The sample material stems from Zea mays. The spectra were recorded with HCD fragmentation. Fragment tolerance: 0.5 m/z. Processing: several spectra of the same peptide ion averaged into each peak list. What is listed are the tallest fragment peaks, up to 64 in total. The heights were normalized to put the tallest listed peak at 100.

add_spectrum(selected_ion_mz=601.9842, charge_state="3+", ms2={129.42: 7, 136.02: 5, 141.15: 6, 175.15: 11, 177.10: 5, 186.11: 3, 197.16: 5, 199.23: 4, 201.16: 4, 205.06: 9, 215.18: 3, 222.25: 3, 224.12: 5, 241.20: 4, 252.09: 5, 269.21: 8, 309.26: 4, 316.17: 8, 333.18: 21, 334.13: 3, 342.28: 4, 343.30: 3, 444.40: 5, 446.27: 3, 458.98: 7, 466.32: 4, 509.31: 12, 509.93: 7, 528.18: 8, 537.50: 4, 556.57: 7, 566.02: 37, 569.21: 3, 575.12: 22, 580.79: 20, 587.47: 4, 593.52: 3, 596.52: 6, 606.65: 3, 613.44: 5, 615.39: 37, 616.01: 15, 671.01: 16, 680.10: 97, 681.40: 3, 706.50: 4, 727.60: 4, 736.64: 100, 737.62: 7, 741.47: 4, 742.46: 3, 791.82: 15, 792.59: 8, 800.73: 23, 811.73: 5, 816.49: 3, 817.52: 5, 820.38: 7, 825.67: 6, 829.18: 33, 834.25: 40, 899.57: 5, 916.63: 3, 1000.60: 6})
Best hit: M[Oxidation]GQIEVLTGTQGEIRR - 0.99
Modifications: oxidation on M1; Chemical formula: C74H130N24O26S; Bonds covered: 10 of 15; Residues the ladder does not order: G9-E13, I14-R15
Fragment ions:
y13++	736.64
y12++	680.10
y10++	566.02
y11++	615.39
y15++	829.18
y14++	800.73
b5	575.12
b3	333.18
y12-H2O++	671.01
y14-H2O++ or y14-NH3++	791.82
y9++	509.31
y1	175.15
b2	205.06
y14-H2O+++	528.18
b3-NH3 or y5++	316.17
y8++	458.98
y3	444.40
a2	177.10
y8	916.63
b4	446.27